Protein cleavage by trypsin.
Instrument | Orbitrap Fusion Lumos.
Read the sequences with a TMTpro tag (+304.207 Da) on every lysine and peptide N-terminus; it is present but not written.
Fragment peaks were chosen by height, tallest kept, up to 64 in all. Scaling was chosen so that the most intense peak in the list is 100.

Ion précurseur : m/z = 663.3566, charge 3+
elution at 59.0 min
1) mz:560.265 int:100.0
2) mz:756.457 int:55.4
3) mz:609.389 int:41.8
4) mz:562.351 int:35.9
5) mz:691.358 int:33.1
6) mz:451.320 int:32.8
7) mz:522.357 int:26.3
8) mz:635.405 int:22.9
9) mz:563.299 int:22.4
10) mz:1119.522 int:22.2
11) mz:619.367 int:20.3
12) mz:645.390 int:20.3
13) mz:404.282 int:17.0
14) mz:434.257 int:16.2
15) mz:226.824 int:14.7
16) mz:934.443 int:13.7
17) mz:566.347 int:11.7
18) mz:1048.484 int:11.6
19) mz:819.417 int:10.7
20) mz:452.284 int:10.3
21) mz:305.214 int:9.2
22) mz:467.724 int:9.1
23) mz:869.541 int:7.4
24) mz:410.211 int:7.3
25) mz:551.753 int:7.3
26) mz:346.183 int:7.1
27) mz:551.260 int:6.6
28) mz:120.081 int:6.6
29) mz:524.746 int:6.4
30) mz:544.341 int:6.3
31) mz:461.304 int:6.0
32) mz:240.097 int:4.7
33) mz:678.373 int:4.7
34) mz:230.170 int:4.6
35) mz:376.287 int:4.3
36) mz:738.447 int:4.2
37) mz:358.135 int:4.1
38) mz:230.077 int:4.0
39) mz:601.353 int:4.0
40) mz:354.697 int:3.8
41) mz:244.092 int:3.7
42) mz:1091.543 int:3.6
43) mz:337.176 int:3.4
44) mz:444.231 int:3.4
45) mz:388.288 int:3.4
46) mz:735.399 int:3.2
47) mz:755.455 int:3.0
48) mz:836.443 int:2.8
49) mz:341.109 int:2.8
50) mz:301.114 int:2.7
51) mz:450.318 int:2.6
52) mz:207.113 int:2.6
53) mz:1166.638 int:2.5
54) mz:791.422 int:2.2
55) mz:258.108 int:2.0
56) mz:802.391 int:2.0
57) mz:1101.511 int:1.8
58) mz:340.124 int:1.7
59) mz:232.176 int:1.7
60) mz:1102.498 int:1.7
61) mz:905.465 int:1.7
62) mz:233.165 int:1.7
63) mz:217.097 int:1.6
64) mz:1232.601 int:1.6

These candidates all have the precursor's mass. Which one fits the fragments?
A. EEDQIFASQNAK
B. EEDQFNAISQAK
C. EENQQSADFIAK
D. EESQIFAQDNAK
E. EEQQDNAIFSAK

Answer: E

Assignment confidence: 99%
Interpreted peaks:
  451.32 y1
  522.36 y2
  609.39 y3
  756.46 y4
  869.54 y5
  434.26 b1
  563.30 b2
  691.36 b3
  819.42 b4
  934.44 b5
  1048.48 b6
  1119.52 b7
  1232.60 b8
  738.45 y4-H2O
  802.39 b4-NH3
  1101.51 b7-H2O
  1102.50 b7-NH3
  791.42 a4
  230.08 int(DN)
  240.10 int(EQ-H2O)
  244.09 int(QD)
  258.11 int(EQ)
  301.11 int(DNA)
  358.14 int(QDN)
  120.08 immonium F
  305.21 tag ion